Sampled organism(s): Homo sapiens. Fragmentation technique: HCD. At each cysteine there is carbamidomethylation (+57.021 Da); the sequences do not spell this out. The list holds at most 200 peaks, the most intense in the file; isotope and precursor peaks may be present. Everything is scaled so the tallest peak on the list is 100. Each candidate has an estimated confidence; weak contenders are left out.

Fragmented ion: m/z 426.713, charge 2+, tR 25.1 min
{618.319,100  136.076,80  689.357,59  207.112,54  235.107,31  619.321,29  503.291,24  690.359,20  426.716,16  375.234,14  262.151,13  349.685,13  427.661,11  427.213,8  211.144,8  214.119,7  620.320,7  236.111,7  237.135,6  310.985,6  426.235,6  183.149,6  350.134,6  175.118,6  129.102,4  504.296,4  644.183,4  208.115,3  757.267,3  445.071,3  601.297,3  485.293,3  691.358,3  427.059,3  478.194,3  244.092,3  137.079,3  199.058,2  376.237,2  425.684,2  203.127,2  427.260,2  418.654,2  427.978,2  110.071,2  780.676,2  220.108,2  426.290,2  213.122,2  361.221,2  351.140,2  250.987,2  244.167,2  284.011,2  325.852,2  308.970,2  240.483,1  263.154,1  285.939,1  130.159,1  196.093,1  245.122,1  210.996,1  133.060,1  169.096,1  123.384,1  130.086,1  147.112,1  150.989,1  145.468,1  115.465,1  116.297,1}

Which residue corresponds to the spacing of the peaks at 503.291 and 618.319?
The match is aspartate (D): gap 115.028, residue mass 115.027.

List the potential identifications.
{"YADQISR": "99%"}

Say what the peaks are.
136.076 is Imm-Y, 137.079 is Imm-Y+i, 175.118 is y1, 207.112 is a2, 208.115 is a2+i, 235.107 is b2, 236.111 is b2+i, 244.092 is DQ internal, 245.122 is y2-17, 262.151 is y2, 263.154 is y2+i, 350.134 is b3, 351.140 is b3+i, 375.234 is y3, 376.237 is y3+i, 426.716 is precursor^2, 478.194 is b4, 503.291 is y4, 504.296 is y4+i, 601.297 is y5-17, 618.319 is y5, 619.321 is y5+i, 620.320 is y5+2i, 689.357 is y6, 690.359 is y6+i, 691.358 is y6+2i